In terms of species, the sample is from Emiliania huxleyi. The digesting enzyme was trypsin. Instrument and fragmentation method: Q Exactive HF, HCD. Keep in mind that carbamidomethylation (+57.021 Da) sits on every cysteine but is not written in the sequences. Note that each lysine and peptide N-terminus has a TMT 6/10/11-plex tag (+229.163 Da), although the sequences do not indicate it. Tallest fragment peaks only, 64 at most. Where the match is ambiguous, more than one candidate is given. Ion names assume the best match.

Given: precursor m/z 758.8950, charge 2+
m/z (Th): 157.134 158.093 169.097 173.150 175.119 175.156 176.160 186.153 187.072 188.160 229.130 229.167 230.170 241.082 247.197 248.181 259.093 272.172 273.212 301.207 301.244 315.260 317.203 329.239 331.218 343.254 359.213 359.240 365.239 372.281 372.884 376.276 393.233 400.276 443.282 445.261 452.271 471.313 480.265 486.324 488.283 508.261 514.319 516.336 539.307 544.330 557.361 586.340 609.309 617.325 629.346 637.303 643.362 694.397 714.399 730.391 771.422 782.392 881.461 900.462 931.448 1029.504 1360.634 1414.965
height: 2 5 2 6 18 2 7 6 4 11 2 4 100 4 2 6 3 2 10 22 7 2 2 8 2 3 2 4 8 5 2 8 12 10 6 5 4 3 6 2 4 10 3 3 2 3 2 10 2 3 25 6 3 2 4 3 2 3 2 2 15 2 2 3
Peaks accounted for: y1-NH3 (158.093), y1 (175.119), y2-NH3 (229.130), intact tag (230.170), a1 (273.212), b1 (301.207), y3 (359.240), a2 (372.281), b2 (400.276), b3 (471.313), y4 (488.283), b4 (586.340), y5 (617.325), b5 (643.362), b6 (714.399), b7 (771.422), b8 (900.462), y9 (931.448), b9 (1029.504)
Ranking:
  AVADGAGEEELAR	99%
Elemental formula: C60[13C]4H106N17[15N]O24
Matched intensity: 51%
Backbone bonds with an ion: 11 of 12
Observed mass: 1515.775 Da
Stretches of unproven order: L11-A12